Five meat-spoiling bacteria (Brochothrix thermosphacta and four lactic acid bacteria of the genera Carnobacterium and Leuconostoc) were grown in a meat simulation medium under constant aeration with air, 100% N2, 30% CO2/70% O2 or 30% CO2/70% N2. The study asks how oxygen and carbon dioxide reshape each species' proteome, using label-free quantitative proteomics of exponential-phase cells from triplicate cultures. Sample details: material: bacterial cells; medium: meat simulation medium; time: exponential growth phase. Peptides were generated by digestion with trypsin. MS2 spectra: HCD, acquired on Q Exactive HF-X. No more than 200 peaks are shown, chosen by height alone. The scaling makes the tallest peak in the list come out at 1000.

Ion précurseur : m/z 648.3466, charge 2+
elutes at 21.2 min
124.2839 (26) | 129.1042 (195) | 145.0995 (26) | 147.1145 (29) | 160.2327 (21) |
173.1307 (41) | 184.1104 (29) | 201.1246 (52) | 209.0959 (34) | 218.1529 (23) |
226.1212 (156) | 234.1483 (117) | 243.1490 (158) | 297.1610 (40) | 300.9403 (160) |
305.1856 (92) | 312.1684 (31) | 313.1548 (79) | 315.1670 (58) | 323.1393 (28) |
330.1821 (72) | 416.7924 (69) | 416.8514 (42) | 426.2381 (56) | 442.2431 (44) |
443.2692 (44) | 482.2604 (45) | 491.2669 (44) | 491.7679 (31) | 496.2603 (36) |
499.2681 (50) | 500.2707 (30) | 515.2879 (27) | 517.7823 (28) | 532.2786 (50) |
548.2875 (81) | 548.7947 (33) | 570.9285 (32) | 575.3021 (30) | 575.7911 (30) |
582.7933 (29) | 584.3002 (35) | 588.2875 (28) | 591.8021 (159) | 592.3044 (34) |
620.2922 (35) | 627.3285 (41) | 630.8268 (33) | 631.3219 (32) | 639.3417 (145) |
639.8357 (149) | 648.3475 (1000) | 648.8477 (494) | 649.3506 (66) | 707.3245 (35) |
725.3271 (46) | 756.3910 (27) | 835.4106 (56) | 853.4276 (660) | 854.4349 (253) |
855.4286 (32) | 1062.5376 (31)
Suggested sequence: LSNKPEQGHASK [high, 99%]
Modified residues: none; Molecular formula: C54H90N18O19; Calculated monoisotopic mass: 1294.6630 Da; Residues whose order the peaks leave open: P5-E6
Annotated peaks: 147.11 -> y1; 234.15 -> y2; 305.19 -> y3; 442.24 -> y4; 499.27 -> y5; 627.33 -> y6; 853.43 -> y8; 491.27 -> y9++; 548.29 -> y10++; 591.80 -> y11++; 201.12 -> b2; 315.17 -> b3; 443.27 -> b4; 496.26 -> b9++; 1062.54 -> b10; 575.30 -> b11++; 129.10 -> y1-H2O; 835.41 -> y8-H2O; 482.26 -> y9-H2O++; 582.79 -> y11-H2O++; 297.16 -> b3-H2O; 426.24 -> b4-NH3; 173.13 -> a2; 639.34 -> prec-H2O++; 639.84 -> prec-NH3++; 648.35 -> prec++; 243.15 -> int NK; 312.17 -> int SNK-H2O; 330.18 -> int SNK; 491.77 -> y9++ iso1; 500.27 -> y5 iso1; 592.30 -> y11++ iso1; 648.85 -> prec++ iso1; 649.35 -> prec++ iso2; 854.43 -> y8 iso1